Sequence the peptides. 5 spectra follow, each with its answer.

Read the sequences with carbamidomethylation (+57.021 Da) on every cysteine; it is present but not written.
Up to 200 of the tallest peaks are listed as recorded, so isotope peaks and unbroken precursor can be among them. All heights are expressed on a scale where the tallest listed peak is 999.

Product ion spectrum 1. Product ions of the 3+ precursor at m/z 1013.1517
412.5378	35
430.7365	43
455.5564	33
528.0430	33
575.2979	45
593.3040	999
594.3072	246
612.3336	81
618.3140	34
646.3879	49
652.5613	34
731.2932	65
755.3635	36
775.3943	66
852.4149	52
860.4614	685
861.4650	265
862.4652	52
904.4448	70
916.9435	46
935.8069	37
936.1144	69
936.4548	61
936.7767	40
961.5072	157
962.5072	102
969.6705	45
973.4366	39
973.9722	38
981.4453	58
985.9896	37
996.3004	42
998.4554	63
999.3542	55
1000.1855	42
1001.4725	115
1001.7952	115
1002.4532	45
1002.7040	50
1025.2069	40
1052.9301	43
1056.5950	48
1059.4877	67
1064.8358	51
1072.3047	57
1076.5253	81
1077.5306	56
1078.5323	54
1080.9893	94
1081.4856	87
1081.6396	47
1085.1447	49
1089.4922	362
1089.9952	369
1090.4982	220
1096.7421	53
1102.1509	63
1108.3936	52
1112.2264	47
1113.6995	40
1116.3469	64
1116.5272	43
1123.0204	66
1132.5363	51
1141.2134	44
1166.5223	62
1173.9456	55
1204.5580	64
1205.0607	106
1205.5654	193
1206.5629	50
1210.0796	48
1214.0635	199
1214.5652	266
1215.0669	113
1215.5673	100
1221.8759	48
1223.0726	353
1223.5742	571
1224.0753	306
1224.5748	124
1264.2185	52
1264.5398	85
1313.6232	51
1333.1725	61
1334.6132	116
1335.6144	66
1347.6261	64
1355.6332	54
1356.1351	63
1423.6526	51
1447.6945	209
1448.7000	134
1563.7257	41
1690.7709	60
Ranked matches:
- DVLGQVYETAEELDQNSGQTPGIPTGYR (confidence 0.90)
Annotated peaks: y8 2+ (430.7365); y5-H2O (575.2979); y5 (593.3040); y5 13C (594.3072); b6 (612.3336); b7 (775.3943); y16 2+ (852.4149); y8 (860.4614); y8 13C (861.4650); y8 13C2 (862.4652); b8 (904.4448); y17 2+ (916.9435); y9 (961.5072); y9 13C (962.5072); b10-NH3 (1059.4877); b10 (1076.5253); b10 13C (1077.5306); b10 13C2 (1078.5323); y21-H2O 2+ (1123.0204); y22-H2O 2+ (1204.5580); y22-NH3 2+ (1205.0607); b11 (1205.5654); b11 13C (1206.5629); b12 (1334.6132); b12 13C (1335.6144); y25 2+ (1355.6332); y25 2+ 13C (1356.1351); b13 (1447.6945); b13 13C (1448.7000); b15 (1690.7709)

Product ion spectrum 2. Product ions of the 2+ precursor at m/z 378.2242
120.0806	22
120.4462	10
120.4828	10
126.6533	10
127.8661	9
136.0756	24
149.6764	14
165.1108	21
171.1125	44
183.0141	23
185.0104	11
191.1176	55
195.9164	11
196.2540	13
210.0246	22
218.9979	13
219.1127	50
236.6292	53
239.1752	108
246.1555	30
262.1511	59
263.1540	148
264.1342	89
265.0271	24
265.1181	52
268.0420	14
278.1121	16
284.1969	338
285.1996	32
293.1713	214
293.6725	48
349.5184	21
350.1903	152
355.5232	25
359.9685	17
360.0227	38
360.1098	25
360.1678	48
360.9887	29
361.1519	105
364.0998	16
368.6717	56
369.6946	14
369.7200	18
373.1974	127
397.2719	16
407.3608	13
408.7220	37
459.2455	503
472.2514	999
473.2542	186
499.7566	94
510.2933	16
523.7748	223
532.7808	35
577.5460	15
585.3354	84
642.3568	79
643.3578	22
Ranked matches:
- LGLPEAR (confidence 0.90)
Annotated peaks: b2 (171.1125); y4 2+ (236.6292); y2 (246.1555); b3 (284.1969); b3 13C (285.1996); y5 2+ (293.1713); y5 2+ 13C (293.6725); y4 (472.2514); y4 13C (473.2542); b5 (510.2933); y5 (585.3354); y6 (642.3568); y6 13C (643.3578)

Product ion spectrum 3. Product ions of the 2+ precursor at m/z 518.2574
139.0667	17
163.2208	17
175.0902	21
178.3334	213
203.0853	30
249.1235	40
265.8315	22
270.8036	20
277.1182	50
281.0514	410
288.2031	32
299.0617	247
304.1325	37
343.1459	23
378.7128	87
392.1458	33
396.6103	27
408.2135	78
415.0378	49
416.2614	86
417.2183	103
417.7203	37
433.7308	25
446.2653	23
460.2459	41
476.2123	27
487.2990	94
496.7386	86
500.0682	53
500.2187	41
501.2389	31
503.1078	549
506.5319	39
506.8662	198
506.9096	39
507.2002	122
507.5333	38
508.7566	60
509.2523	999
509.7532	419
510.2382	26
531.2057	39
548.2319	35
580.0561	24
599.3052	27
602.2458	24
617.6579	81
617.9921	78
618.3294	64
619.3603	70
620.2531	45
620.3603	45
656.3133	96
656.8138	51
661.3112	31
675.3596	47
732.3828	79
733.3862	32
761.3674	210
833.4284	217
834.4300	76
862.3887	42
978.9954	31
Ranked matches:
- MATGGMAGALR (confidence 0.99)
Annotated peaks: a2 (175.0902); b2 (203.0853); y2 (288.2031); b3 (304.1325); b4-H2O (343.1459); y9-H2O 2+ (408.2135); y4 (416.2614); y9 2+ (417.2183); y9 2+ 13C (417.7203); y5 (487.2990); prec-H2O 2+ (509.2523); prec-H2O 2+ 13C (509.7532); b6-H2O (531.2057); b7-H2O (602.2458); b7 (620.2531); y7 (675.3596); y8 (732.3828); y8 13C (733.3862); y9 (833.4284); y9 13C (834.4300)

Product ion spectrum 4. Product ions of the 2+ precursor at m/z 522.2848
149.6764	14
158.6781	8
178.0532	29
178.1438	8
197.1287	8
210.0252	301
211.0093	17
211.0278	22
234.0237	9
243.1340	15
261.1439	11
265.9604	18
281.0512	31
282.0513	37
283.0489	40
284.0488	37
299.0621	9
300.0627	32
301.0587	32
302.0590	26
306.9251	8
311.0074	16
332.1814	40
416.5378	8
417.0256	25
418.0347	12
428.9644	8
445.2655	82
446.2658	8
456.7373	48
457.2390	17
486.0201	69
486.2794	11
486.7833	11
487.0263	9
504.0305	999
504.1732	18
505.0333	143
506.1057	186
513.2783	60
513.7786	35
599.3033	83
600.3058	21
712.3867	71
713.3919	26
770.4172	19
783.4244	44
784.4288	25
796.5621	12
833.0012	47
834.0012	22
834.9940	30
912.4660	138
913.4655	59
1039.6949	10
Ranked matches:
- VAAEEVIAEL (confidence 0.90)
Annotated peaks: y2-H2O (243.1340); y2 (261.1439); y3 (332.1814); y4 (445.2655); y4 13C (446.2658); prec-H2O 2+ (513.2783); prec-H2O 2+ 13C (513.7786); b6 (599.3033); b6 13C (600.3058); b7 (712.3867); b7 13C (713.3919); b8 (783.4244); b8 13C (784.4288); b9 (912.4660); b9 13C (913.4655)

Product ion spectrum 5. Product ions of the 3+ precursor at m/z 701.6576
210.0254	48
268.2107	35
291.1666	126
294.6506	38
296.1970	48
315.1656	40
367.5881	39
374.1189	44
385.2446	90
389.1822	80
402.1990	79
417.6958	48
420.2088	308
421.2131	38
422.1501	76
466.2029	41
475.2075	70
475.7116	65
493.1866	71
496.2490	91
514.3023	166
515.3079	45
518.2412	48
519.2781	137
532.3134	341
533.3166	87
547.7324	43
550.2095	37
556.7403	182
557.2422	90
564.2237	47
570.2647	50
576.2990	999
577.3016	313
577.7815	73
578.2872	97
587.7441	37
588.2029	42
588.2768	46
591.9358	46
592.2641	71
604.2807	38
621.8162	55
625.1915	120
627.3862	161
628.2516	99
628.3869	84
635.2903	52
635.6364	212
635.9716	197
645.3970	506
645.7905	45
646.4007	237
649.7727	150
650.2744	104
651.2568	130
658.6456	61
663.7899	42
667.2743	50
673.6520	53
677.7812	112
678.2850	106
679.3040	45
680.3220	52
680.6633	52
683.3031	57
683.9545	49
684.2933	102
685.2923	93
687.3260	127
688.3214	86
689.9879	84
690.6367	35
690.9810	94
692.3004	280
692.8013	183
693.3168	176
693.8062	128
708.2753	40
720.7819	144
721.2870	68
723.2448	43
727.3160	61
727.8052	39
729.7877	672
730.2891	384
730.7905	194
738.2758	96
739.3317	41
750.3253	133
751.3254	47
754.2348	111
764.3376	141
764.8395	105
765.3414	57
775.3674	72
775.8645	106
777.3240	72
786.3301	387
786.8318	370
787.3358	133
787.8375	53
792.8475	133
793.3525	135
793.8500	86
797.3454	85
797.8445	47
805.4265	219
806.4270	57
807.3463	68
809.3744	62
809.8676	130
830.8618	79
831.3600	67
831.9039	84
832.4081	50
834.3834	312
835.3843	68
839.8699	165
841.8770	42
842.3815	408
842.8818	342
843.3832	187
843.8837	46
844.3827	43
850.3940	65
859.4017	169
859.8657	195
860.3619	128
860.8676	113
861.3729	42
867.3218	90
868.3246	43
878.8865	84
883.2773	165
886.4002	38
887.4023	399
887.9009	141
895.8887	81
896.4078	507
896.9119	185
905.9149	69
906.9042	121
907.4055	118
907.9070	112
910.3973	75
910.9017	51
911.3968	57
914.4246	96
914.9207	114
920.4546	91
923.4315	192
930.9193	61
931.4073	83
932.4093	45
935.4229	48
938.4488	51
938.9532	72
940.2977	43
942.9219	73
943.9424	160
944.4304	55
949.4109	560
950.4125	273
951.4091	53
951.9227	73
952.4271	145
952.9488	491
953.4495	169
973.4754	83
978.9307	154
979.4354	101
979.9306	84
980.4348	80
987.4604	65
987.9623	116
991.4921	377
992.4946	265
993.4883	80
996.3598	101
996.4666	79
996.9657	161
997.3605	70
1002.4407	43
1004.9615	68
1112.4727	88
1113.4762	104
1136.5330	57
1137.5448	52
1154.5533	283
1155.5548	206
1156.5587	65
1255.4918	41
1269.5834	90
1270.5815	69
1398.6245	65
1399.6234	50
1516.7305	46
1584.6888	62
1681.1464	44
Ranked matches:
- VTLAFLCDAYDEEGVEGSK (confidence 0.99)
Annotated peaks: y3 (291.1666); b3-H2O (296.1970); int. DEE (374.1189); b4 (385.2446); y4-H2O (402.1990); y8 2+ (417.6958); y4 (420.2088); y4 13C (421.2131); y9-H2O 2+ (466.2029); y9 2+ (475.2075); y9 2+ 13C (475.7116); b5-H2O (514.3023); b5-H2O 13C (515.3079); y5 (519.2781); b5 (532.3134); b5 13C (533.3166); y10-H2O 2+ (547.7324); y10 2+ (556.7403); y10 2+ 13C (557.2422); y6 (576.2990); y6 13C (577.3016); y11 2+ (592.2641); b6-H2O (627.3862); b6-H2O 13C (628.3869); b6 (645.3970); b6 13C (646.4007); y12 2+ (649.7727); y12 2+ 13C (650.2744); y7-H2O (687.3260); y13-H2O 2+ (720.7819); y13-H2O 2+ 13C (721.2870); y13 2+ (729.7877); y13 2+ 13C (730.2891); y13 2+ 13C2 (730.7905); y14-H2O 2+ (777.3240); y14 2+ (786.3301); y14 2+ 13C (786.8318); y14 2+ 13C2 (787.3358); y14 2+ 13C3 (787.8375); b7 (805.4265); b7 13C (806.4270); y8 (834.3834); y8 13C (835.3843); y15 2+ (859.8657); y15 2+ 13C (860.3619); y15 2+ 13C2 (860.8676); y15 2+ 13C3 (861.3729); b8 (920.4546); y9-H2O (931.4073); y9-H2O 13C (932.4093); y17-H2O 2+ (942.9219); y9 (949.4109); y9 13C (950.4125); y9 13C2 (951.4091); y17 2+ (951.9227); y17 2+ 13C (952.4271); b9-H2O (973.4754); b9 (991.4921); b9 13C (992.4946); y18 2+ (1002.4407); y10 (1112.4727); y10 13C (1113.4762); b10 (1154.5533); b10 13C (1155.5548); b10 13C2 (1156.5587); b11 (1269.5834); b11 13C (1270.5815); b12 (1398.6245); b12 13C (1399.6234); b14 (1584.6888)

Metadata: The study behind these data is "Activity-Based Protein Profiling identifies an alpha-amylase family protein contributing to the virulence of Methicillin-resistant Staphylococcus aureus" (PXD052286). The biological material was derived from Staphylococcus aureus. Sample conditions: strain: USA300 JE2; material: cells; medium: tryptic soy agar with 100 mM MgCl2; time: 24 h growth; extract: streptavidin enrichment of probe-labelled proteins. Cleaved with trypsin. Acquisition: CID on LTQ Orbitrap.